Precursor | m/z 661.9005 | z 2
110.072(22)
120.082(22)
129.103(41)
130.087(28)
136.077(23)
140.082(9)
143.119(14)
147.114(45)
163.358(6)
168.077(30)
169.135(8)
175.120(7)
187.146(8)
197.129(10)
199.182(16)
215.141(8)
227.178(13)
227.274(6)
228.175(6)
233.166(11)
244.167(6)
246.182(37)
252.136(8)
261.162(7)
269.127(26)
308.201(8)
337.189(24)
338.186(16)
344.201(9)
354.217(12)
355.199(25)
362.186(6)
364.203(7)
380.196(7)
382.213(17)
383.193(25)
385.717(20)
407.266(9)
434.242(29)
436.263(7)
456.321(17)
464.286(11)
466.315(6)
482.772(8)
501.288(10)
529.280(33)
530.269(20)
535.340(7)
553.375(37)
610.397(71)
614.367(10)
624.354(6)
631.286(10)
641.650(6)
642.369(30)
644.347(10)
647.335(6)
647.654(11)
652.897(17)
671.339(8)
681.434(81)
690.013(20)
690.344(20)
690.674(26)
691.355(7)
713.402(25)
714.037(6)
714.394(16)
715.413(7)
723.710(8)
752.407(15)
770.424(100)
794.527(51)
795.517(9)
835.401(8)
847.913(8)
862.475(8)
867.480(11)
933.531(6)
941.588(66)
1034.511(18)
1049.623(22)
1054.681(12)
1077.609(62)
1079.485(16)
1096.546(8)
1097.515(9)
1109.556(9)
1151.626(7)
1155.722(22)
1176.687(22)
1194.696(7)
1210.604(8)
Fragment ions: 147.114 is y1+ | 246.182 is y2+ | 456.321 is y4+ | 553.375 is y5+ | 610.397 is y6+ | 681.434 is y7+ | 794.527 is y8+ | 941.588 is y9+ | 1054.681 is y10+ | 269.127 is b3+ | 382.213 is b4+ | 529.280 is b5+ | 642.369 is b6+ | 713.402 is b7+ | 770.424 is b8+ | 867.480 is b9+ | 1077.609 is b11+ | 1176.687 is b12+ | 129.103 is y1-H2O+ | 130.087 is y1-NH3+ | 168.077 is b2-H2O+ | 364.203 is b4-H2O+ | 624.354 is b6-H2O+ | 752.407 is b8-H2O+ | 354.217 is a4+ | 501.288 is a5+ | 614.367 is a6+ | 1049.623 is a11+ | 652.897 is prec-H2O++ | 169.135 is int. T(-h2o)I-CO | 197.129 is int. T(-h2o)I | 233.166 is int. IF-CO | 252.136 is int. GPP | 261.162 is int. IF | 308.201 is int. PPL | 344.201 is int. T(-h2o)IF | 407.266 is int. PPLV | 120.082 is imm(F)
Matches:
- QGT(-h2o)IFLAGPPLVK (0.70)
- another sequence or form (0.30)

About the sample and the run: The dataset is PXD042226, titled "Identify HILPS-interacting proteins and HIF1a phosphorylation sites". Sample organism: Homo sapiens. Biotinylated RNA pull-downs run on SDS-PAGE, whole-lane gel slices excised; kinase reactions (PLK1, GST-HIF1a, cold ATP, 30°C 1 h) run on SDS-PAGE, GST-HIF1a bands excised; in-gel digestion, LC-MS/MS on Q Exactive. Recorded for this sample: material: RNA pull-down eluate; treatment: bait: biotinylated antisense HILPS RNA (control). Protease for the digest: trypsin. Measured on Q Exactive (HCD).